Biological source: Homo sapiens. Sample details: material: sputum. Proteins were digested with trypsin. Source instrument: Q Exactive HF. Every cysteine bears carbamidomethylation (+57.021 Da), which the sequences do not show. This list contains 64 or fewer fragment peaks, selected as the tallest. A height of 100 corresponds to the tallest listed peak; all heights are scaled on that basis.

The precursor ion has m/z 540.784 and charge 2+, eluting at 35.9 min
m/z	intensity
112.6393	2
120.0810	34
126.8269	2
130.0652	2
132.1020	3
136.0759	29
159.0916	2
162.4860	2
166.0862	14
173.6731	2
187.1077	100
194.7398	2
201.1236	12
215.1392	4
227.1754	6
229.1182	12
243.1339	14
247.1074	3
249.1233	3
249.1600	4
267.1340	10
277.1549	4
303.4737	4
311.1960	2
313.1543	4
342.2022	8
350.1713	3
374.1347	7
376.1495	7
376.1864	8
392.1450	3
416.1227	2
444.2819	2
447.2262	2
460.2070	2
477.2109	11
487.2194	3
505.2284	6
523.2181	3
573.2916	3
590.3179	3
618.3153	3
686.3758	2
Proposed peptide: LEFDLLYPA
Probability: 98%
Other possibilities: none in contention
Modified residues: none; Formula: C53H77N9O15; Calculated mass: 1079.5539 Da; Share of listed intensity explained: 74%; Backbone bonds with an ion: 5 of 8; From protein: BPI fold-containing family B member 1 (BPIFB1, Q8TDL5); Position in protein: 230-238; Taxon: Homo sapiens; Termini: one end was not made by the enzyme; Residues the ladder does not order: L1-E2, F3-D4, P8-A9
Ion assignments:
112.6393	2	none
120.0810	34	F immonium
126.8269	2	none
130.0652	2	none
132.1020	3	none
136.0759	29	Y immonium
159.0916	2	none
162.4860	2	none
166.0862	14	none
173.6731	2	none
187.1077	100	y2+
194.7398	2	none
201.1236	12	int. DL-CO
215.1392	4	a2+
227.1754	6	int. LL
229.1182	12	int. DL
243.1339	14	b2+
247.1074	3	none
249.1233	3	none
249.1600	4	int. LY-CO
267.1340	10	none
277.1549	4	int. LY
303.4737	4	none
311.1960	2	none
313.1543	4	none
342.2022	8	int. DLL
350.1713	3	y3+
374.1347	7	int. EFD-H2O
376.1495	7	none
376.1864	8	int. FDL
392.1450	3	int. EFD
416.1227	2	none
444.2819	2	none
447.2262	2	none
460.2070	2	none
477.2109	11	none
487.2194	3	b4-H2O+
505.2284	6	b4+
523.2181	3	none
573.2916	3	none
590.3179	3	a5+
618.3153	3	b5+
686.3758	2	none